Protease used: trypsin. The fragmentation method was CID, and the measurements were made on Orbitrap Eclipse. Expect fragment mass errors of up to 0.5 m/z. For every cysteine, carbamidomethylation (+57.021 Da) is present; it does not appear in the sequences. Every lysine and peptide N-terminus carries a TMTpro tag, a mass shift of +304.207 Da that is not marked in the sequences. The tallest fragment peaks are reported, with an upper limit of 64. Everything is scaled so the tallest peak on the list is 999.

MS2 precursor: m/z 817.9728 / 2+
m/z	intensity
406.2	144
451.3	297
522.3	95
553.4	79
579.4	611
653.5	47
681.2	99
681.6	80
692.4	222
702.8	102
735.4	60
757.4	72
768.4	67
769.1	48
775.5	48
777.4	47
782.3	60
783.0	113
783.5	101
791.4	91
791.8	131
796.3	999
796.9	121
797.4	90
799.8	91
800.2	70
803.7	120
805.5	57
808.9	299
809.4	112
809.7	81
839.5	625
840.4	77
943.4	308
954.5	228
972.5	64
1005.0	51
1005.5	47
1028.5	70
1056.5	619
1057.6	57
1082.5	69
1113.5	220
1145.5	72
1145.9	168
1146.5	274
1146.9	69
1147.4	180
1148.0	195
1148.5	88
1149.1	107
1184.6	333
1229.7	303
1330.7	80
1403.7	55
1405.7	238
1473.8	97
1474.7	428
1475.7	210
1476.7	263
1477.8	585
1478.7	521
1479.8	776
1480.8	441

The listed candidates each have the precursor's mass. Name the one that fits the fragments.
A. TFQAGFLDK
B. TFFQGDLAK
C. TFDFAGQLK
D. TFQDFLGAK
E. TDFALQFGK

The answer is D.

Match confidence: near certain, 99%
Peak annotations:
y1	451.3
y2	522.3
y3	579.4
y4	692.4
y5	839.5
y6	954.5
y7	1082.5
y8	1229.7
b1	406.2
b2	553.4
b3	681.2
b4	796.3
b5	943.4
b6	1056.5
b7	1113.5
b8	1184.6
a3	653.5
a4	768.4
a6	1028.5
p-H2O^2	808.9
y5 M+1	840.4
b6 M+1	1057.6